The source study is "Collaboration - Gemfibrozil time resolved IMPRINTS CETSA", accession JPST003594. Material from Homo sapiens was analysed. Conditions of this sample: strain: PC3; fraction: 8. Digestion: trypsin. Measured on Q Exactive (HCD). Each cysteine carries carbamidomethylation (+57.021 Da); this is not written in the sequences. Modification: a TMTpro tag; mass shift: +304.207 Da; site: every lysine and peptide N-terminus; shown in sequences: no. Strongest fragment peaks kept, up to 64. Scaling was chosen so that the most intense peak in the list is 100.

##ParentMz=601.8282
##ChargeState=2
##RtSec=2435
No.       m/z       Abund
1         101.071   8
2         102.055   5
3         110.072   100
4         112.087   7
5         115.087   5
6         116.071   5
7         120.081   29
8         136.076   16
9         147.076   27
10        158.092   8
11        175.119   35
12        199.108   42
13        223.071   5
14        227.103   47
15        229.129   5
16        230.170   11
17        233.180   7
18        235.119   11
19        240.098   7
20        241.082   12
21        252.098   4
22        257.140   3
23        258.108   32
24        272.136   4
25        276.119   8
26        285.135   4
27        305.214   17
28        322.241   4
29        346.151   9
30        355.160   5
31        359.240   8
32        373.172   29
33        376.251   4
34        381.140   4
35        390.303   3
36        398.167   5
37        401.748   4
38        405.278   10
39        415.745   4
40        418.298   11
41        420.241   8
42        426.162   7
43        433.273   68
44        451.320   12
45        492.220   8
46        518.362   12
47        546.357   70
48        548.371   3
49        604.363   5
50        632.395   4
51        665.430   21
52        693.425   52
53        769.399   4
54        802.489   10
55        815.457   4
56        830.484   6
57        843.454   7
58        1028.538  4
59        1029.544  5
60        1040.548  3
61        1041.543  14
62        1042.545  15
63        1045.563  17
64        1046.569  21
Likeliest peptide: QLFHPEQ - low or QIFHPEQ - low
The I/L forms fit the peaks equally well.
Neutral mass: 1201.642 Da
Fragment matches, assuming the first:
- immonium Q, 101.071
- immonium E, 102.055
- immonium H, 110.072
- immonium F, 120.081
- y1, 147.076
- PE-CO internal, 199.108
- PE internal, 227.103
- HP internal, 235.119
- FH-CO internal, 257.140
- y2-H2O, 258.108
- y2, 276.119
- FH internal, 285.135
- intact tag, 305.214
- y3-H2O, 355.160
- y3, 373.172
- a1, 405.278
- b4++, 415.745
- b1, 433.273
- y4-H2O, 492.220
- a2, 518.362
- b2, 546.357
- a3, 665.430
- b3, 693.425
- a4, 802.489
- b4, 830.484